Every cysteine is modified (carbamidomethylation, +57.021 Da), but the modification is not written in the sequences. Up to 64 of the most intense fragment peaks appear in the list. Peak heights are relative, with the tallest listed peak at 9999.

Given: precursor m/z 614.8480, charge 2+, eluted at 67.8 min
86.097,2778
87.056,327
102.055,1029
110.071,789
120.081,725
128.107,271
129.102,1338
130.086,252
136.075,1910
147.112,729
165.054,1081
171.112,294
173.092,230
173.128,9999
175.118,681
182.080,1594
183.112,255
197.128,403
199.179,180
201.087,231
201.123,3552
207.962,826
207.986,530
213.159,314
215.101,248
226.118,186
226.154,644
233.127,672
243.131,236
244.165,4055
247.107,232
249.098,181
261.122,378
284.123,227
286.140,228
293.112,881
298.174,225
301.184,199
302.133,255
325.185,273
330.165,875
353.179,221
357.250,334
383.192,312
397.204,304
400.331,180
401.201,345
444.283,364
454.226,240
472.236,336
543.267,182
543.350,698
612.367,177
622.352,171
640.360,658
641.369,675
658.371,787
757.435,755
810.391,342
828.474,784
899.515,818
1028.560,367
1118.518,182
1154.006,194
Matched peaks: 173.128 = a(2), 244.165 = y(2), 201.123 = b(2), 86.097 = imm. L/I, 129.102 = y(1)-H2O, 102.055 = imm. E, 330.165 = b(3), 899.515 = y(9), 658.371 = y(6), 828.474 = y(8), 757.435 = y(7), 147.112 = y(1), 543.350 = y(5), 640.360 = y(6)-H2O, 226.154 = y(2)-H2O, 1028.560 = y(10), 444.283 = y(4), 401.201 = b(4), 472.236 = b(5), 357.250 = y(3), 383.192 = b(4)-H2O, 171.112 = internal AV, 183.112 = b(2)-H2O, 302.133 = internal DVS, 130.086 = y(1)-NH3, 215.101 = internal VD, 454.226 = b(5)-H2O, 243.131 = internal LE, 201.087 = internal EA, 173.092 = internal EA-CO, 286.140 = internal AVD, 284.123 = internal DVS-H2O, 298.174 = internal SLP
Possible identities:
1) SLEAAVDVSLPK, 99%
Modified residues: none
Elemental formula: C54H93N13O19
Theoretical neutral mass: 1227.6711 Da
Precursor error: +8.4 ppm
Protein's organism: Felis catus
Observed mass: 1227.681 Da
Stretches of unproven order: S1-L2

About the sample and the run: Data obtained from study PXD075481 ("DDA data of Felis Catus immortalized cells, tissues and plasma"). Species sampled: Felis catus. Sample details: material: brain tissue; health: healthy. Proteolysis was carried out with trypsin. These are HCD spectra acquired on Q Exactive HF.